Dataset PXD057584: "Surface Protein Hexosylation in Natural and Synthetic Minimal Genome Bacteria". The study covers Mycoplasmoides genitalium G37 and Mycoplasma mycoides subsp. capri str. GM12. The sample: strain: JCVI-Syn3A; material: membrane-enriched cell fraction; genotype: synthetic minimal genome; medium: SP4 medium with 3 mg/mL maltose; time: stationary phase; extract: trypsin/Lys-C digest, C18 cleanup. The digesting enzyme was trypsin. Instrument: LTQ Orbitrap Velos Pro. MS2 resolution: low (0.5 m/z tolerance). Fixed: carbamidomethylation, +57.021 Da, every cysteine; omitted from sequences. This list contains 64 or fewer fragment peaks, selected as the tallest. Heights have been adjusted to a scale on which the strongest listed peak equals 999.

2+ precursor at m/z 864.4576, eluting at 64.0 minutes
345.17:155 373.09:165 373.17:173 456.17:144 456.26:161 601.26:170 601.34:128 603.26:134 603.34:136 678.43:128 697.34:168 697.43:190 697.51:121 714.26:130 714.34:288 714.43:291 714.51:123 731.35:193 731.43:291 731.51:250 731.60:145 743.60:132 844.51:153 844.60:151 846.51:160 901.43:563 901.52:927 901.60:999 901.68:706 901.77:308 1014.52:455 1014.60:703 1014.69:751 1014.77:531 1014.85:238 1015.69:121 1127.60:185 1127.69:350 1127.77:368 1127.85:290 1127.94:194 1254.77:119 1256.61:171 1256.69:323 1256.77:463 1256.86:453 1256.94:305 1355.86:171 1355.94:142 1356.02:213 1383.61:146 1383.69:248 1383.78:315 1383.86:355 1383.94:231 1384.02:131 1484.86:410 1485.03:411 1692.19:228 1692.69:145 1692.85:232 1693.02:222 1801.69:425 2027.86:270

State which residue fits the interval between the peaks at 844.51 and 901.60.
That is a gap of 57.09, so it matches glycine (G) (residue mass 57.02).

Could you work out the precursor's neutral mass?
That works out to 1726.901 Da: (m/z − 1.00728) × 2.

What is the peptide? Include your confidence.
  NEEVEIIGLKEEPTK - firm

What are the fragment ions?
m/z 603.34: y5
m/z 731.43: y6
m/z 844.51: y7
m/z 901.60: y8
m/z 1014.69: y9
m/z 1127.77: y10
m/z 1256.77: y11
m/z 1356.02: y12
m/z 678.43: y12(2+)
m/z 1485.03: y13
m/z 373.17: b3
m/z 601.26: b5
m/z 714.43: b6
m/z 1254.77: b11
m/z 1383.86: b12
m/z 456.26: y4-H2O
m/z 697.43: b6-NH3
m/z 345.17: y3 or a3

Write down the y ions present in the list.
y5, y6, y7, y8, y9, y10, y11, y12 and y13.

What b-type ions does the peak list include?
b3, b5, b6, b11 and b12.

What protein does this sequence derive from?
Elongation factor Tu (tuf, Q6MU81, Mycoplasma mycoides), residues 240 to 254.